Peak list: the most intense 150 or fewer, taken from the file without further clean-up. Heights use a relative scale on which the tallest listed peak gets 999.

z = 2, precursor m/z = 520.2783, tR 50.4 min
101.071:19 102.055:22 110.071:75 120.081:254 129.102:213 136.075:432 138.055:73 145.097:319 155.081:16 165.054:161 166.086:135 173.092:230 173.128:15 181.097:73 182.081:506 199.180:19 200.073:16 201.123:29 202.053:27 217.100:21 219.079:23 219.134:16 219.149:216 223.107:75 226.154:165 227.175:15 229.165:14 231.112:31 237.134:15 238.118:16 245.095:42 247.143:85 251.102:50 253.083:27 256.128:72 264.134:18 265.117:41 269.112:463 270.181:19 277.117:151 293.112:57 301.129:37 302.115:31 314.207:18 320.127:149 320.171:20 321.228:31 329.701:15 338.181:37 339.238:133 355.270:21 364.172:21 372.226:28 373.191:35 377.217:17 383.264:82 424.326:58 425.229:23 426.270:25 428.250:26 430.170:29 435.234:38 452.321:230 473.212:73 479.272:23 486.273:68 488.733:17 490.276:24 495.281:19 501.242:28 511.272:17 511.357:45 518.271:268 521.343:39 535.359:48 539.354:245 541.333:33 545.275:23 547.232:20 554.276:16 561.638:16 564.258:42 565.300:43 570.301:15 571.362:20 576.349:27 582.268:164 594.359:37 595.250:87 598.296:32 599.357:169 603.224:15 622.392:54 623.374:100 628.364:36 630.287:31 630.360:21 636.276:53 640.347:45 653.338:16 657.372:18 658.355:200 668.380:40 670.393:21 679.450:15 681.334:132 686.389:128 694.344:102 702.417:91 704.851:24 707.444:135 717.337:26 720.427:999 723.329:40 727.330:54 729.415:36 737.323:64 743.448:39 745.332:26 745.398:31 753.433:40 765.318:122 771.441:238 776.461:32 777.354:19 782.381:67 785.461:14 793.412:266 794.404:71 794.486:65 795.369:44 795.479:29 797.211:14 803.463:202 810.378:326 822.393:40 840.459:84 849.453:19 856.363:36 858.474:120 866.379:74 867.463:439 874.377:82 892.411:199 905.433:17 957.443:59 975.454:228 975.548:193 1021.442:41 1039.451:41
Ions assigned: 182.081 (y1), 269.112 (y2), 495.281 (y4), 623.374 (y5), 720.427 (y6), 867.463 (y7), 173.092 (b2), 320.127 (b3), 545.275 (b5), 658.355 (b6), 771.441 (b7), 858.474 (b8), 251.102 (y2-18), 702.417 (y6-18), 803.463 (y7-64), 849.453 (y7-18), 425.229 (y7-18^2+), 155.081 (b2-18), 256.128 (b3-64), 302.115 (b3-18), 264.134 (b5-18^2+), 594.359 (b6-64), 640.347 (b6-18), 707.444 (b7-64), 753.433 (b7-18), 377.217 (b7-18^2+), 840.459 (b8-18), 145.097 (a2), 630.360 (a6), 743.448 (a7), 511.272 (precursor-18^2+), 314.207 (LLS internal), 339.238 (PKL internal), 355.270 (KLL internal), 373.191 (M[+15.9949]PK internal), 452.321 (PKLL internal), 486.273 (M[+15.9949]PKL internal), 539.354 (PKLLS internal), 136.075 (imm Y)
Plausible peptides:
  TAM[+15.9949]PKLLSY - 99%
Mods: oxidation on M3 | Molecular formula: C47H78N10O14S | Error: +0.1 ppm | Matched intensity: 46% | Source protein: snRNA-activating protein complex subunit 1 (SNAPC1, Q16533) | Position in protein: 138-146 | Residues whose order the peaks leave open: T1-A2
Probable co-eluting peptide: M[+15.9949]PTVHYEF (2+, m/z 520.23): 166.086 (y1), 245.095 (b2), 582.268 (b5), 595.250 (y4), 745.332 (b6), 795.369 (y6), 874.377 (b7), 892.411 (y7)

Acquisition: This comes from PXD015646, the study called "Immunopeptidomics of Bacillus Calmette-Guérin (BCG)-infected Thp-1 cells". Sample details: organism: Homo sapiens infected with Mycobacterium bovis BCG; strain: THP-1; material: macrophage-like cells (PMA-differentiated); treatment: infection with BCG-GFP; extract: HLA class I-bound peptides (W6/32 immunoprecipitation); fraction: pooled even HPLC fractions. Take into account that no protease digestion was applied to these peptides. Which instrument? Orbitrap Fusion Lumos.